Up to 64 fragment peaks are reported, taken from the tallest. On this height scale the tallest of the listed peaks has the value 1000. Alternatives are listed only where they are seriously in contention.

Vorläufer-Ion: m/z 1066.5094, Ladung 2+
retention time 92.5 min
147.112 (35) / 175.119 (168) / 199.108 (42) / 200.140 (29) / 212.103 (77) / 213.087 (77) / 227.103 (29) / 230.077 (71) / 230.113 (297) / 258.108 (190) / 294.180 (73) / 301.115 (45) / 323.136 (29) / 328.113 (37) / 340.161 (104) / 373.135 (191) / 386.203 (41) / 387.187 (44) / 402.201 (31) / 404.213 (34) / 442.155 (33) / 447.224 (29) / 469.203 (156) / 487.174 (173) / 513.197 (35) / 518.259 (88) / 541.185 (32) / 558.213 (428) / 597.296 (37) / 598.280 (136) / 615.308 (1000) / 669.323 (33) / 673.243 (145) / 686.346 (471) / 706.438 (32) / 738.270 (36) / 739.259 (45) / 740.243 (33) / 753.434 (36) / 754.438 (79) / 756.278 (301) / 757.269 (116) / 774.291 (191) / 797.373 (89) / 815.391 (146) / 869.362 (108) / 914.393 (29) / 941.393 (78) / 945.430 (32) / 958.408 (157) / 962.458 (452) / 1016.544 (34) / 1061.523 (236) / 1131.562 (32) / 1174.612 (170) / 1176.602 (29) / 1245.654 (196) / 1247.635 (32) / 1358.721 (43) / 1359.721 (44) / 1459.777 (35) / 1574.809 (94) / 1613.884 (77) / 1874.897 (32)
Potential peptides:
#1 (cam)-AEDNADTLALVFEAPNQEK, 75%
#2 anything else, 25%
Measured neutral mass: 2131.004 Da
Assigned peaks:
  147.112 y1
  404.213 y3
  518.259 y4
  615.308 y5
  686.346 y6
  815.391 y7
  962.458 y8
  1061.523 y9
  1174.612 y10
  1245.654 y11
  1358.721 y12
  1459.777 y13
  1574.809 y14
  1874.897 y17
  258.108 b2
  373.135 b3
  487.174 b4
  558.213 b5
  673.243 b6
  774.291 b7
  958.408 b9
  386.203 y3-H2O
  387.187 y3-NH3
  597.296 y5-H2O
  598.280 y5-NH3
  669.323 y6-NH3
  797.373 y7-H2O
  945.430 y8-NH3
  541.185 b5-NH3
  756.278 b7-H2O
  757.269 b7-NH3
  869.362 b8-H2O
  941.393 b9-NH3
  230.113 a2
  212.103 internal PN
  230.077 internal DN
  301.115 internal DNA
  340.161 internal PNQ
  447.224 internal VFEA
  469.203 internal PNQE
  1359.721 y12 iso1

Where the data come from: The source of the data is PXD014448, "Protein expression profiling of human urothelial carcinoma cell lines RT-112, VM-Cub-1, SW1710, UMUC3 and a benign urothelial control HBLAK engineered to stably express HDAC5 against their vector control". The analysed material came from Homo sapiens. Sample details: strain: RT-112; material: cultured cells; genotype: HDAC5 overexpression (lentiviral); health: urothelial carcinoma; medium: DMEM GlutaMAX with 10% fetal calf serum. Digestion: trypsin. Spectra were acquired by HCD fragmentation; the instrument was Q Exactive.